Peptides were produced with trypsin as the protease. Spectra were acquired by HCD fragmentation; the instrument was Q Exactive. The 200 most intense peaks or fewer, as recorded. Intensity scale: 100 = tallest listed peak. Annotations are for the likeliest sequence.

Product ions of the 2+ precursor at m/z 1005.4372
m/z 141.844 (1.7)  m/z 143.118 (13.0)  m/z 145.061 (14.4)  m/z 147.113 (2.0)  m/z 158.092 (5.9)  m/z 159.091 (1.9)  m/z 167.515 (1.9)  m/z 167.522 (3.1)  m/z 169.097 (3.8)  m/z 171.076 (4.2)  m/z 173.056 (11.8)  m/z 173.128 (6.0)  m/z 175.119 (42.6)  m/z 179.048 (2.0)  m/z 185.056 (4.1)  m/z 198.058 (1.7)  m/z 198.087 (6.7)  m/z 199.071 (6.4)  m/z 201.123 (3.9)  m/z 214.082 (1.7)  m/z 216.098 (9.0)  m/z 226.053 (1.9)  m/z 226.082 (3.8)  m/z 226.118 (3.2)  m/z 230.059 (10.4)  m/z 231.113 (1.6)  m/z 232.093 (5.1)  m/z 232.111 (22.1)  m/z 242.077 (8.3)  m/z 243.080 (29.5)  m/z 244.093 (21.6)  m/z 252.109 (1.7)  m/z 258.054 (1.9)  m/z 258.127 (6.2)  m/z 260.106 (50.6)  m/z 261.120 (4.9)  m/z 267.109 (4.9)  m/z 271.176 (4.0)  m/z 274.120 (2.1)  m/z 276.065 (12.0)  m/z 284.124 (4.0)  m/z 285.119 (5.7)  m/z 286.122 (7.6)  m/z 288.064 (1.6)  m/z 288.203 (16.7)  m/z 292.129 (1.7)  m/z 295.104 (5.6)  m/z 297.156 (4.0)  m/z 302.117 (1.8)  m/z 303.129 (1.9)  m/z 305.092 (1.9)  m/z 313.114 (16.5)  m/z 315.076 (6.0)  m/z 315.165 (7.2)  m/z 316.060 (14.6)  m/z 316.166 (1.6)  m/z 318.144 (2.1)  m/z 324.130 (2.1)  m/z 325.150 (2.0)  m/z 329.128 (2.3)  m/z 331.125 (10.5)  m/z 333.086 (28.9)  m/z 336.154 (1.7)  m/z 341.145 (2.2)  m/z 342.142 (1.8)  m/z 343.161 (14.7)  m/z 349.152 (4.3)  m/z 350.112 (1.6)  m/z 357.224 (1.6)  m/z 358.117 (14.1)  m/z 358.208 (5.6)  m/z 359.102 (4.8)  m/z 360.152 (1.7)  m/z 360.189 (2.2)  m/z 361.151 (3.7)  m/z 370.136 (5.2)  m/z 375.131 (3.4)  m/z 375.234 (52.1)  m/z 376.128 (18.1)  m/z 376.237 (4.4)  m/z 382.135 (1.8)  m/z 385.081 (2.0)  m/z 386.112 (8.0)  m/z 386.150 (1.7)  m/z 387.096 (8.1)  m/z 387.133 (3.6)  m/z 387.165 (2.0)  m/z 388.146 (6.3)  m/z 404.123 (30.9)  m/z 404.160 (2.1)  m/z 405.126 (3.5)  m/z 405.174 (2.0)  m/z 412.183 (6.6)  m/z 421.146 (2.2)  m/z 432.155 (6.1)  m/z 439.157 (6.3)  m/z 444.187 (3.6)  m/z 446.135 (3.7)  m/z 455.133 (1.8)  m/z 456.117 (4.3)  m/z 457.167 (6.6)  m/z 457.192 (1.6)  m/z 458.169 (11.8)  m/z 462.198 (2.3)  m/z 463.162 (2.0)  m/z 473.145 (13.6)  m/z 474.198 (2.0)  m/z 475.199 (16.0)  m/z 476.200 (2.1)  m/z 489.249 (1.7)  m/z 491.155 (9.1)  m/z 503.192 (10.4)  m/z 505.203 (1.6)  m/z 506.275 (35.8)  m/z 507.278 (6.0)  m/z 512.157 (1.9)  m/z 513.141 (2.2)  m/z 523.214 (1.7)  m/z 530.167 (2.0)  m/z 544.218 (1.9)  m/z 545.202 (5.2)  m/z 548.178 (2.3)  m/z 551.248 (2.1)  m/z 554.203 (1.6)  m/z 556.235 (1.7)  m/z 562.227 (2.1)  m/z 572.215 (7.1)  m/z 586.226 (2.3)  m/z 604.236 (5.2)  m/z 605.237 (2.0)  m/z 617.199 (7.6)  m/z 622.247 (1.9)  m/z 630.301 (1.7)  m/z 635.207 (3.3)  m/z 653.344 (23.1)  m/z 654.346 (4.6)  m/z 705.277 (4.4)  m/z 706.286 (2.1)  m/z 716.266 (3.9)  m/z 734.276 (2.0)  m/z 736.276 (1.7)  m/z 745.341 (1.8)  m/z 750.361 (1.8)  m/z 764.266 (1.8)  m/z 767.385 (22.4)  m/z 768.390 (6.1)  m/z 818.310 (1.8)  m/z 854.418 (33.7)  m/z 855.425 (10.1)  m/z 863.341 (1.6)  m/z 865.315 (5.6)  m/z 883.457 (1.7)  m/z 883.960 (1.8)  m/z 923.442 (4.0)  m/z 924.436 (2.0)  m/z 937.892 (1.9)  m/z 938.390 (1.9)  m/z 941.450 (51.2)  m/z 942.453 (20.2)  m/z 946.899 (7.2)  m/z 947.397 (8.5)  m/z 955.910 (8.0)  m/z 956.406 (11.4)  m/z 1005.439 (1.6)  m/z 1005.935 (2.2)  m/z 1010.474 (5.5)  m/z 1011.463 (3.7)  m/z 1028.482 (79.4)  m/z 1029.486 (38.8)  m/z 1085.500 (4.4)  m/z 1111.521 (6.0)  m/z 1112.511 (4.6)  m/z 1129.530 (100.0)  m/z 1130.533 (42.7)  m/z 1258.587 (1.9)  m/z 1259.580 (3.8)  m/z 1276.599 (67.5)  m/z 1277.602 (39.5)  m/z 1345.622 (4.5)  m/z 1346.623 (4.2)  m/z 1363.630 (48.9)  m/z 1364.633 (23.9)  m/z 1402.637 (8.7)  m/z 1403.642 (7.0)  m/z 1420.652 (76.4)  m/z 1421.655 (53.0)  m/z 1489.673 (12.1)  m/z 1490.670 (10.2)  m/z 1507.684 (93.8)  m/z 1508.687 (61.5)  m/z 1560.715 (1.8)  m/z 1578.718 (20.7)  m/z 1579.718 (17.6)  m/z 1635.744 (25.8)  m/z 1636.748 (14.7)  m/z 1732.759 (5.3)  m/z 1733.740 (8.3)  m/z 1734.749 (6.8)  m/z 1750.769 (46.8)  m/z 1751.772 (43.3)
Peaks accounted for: SG internal = 145.061; y(1)-NH3 = 158.092; N(deam)G internal = 173.056; SI-CO internal = 173.128; y(1) = 175.119; GAS-H2O internal = 198.087; SI internal = 201.123; SGS-H2O internal = 214.082; GAS internal = 216.098; SGS internal = 232.093; a(2) = 232.111; N(deam)GA internal = 244.093; b(2) = 260.106; y(2)-NH3 = 271.176; GSF-H2O internal = 274.120; C(cam)N(deam) internal = 276.065; y(2) = 288.203; GSF internal = 292.129; ASGS internal = 303.129; SFT-H2O internal = 318.144; N(deam)GAS internal = 331.125; C(cam)N(deam)G internal = 333.086; SFT internal = 336.154; SNF internal = 349.152; y(3)-H2O = 357.224; y(3)-NH3 = 358.208; b(3) = 375.131; y(3) = 375.234; y(3) isotope = 376.237; C(cam)N(deam)GA internal = 404.123; a(4) = 404.160; C(cam)N(deam)GA internal isotope = 405.126; b(4) = 432.155; a(5) = 475.199; a(5) isotope = 476.200; y(4)-NH3 = 489.249; b(5) = 503.192; y(4) = 506.275; y(4) isotope = 507.278; b(6)-H2O = 572.215; y(5) = 653.344; y(5) isotope = 654.346; a(8) = 706.286; b(8)-H2O = 716.266; b(8) = 734.276; y(14)-H2O++ = 745.341; y(6)-NH3 = 750.361; y(6) = 767.385; y(6) isotope = 768.390; y(7) = 854.418; y(7) isotope = 855.425; b(9)-H2O = 863.341; y(8)-H2O = 923.442; y(8) = 941.450; y(8) isotope = 942.453; y(18)-H2O++ = 946.899; y(18)-H2O++ isotope = 947.397; y(18)++ = 955.910; y(18)++ isotope = 956.406; prec++ = 1005.439; prec++ isotope = 1005.935; y(9)-H2O = 1010.474; y(9)-NH3 = 1011.463; y(9) = 1028.482; y(9) isotope = 1029.486; y(10)-H2O = 1111.521; y(10) = 1129.530; y(10) isotope = 1130.533; y(11)-H2O = 1258.587; y(11)-NH3 = 1259.580; y(11) = 1276.599; y(11) isotope = 1277.602; y(12)-H2O = 1345.622; y(12)-H2O isotope = 1346.623; y(12) = 1363.630; y(12) isotope = 1364.633; y(13)-H2O = 1402.637; y(13)-H2O isotope = 1403.642; y(13) = 1420.652; y(13) isotope = 1421.655; y(14)-H2O = 1489.673; y(14)-H2O isotope = 1490.670; y(14) = 1507.684; y(14) isotope = 1508.687; y(15)-H2O = 1560.715; y(15) = 1578.718; y(15) isotope = 1579.718; y(16) = 1635.744; y(16) isotope = 1636.748; y(17)-H2O = 1732.759; y(17)-NH3 = 1733.740; y(17)-NH3 isotope = 1734.749; y(17) = 1750.769; y(17) isotope = 1751.772
Interpretation: VC(cam)N(deam)GASGSFTSSSNFMSIR
Confidence: 99%
Chemical formula: C82H128N24O31S2 | Backbone bonds with an ion: 18 of 18 | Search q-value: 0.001 | Observed mass: 2008.860 Da | Residues the ladder does not order: none